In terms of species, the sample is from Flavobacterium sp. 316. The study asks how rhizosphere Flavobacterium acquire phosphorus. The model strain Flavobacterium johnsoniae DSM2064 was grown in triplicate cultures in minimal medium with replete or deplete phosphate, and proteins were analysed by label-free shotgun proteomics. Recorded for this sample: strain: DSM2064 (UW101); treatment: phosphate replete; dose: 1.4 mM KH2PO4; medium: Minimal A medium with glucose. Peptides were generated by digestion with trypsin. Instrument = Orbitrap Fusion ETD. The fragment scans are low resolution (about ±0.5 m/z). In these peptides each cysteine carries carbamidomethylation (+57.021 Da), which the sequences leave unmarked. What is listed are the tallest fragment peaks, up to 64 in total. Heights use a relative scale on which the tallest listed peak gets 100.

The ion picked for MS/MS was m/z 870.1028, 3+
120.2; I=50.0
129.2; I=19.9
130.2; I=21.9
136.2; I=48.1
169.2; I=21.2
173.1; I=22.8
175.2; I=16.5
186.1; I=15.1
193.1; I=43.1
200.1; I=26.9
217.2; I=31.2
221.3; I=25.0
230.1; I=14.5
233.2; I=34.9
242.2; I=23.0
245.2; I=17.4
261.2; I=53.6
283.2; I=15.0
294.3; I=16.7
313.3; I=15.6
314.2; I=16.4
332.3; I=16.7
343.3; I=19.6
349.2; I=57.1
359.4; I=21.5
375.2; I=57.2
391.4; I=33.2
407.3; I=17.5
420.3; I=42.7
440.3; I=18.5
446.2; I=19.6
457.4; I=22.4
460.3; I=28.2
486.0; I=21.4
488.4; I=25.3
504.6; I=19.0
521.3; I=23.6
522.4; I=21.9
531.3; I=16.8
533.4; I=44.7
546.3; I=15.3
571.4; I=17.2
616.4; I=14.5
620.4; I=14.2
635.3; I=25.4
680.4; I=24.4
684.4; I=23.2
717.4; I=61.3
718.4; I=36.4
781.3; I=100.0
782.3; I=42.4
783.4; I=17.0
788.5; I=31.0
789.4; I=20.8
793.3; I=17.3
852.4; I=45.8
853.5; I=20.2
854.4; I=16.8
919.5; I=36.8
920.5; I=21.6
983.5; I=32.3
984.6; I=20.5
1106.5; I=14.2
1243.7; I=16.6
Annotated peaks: y2+ +M[Oxidation]K = 294.3, y3+ +L = 407.3, y4+ +N = 521.3, y4++ = 261.2, y5+ +Y = 684.4, y6+ +P = 781.3, y6++ = 391.4, y7+ +A = 852.4, y8+ +M = 983.5, y10+ +FL = 1243.7, b2+ +GY = 221.3, b3+ +Q = 349.2, b4+ +A = 420.3, b5+ +L = 533.4, b6+ +F = 680.4, b7+ +L = 793.3, b11+ = 1106.5, y1-H2O+ = 129.2, a2+ = 193.1, imm F = 120.2, imm Y = 136.2, y6+ 13C = 782.3, y7+ 13C = 853.5, y8+ 13C = 984.6
Call: GYQALFLQGGASTAFLMAPYNLM[Oxidation]K (confidence 0.99)
PTMs: oxidation on M23
Chemical formula: C120H182N28O33S2
Precursor error: +0.0 ppm
Matched intensity: 47%
Bond coverage: 15 of 23
From protein: Phosphoserine aminotransferase (serC, A0A444VUA8)
Observed mass: 2607.287 Da
Order not fixed by the main ion series: G1-Y2, Q8-A11, S12-A14, F15-L16, M23-K24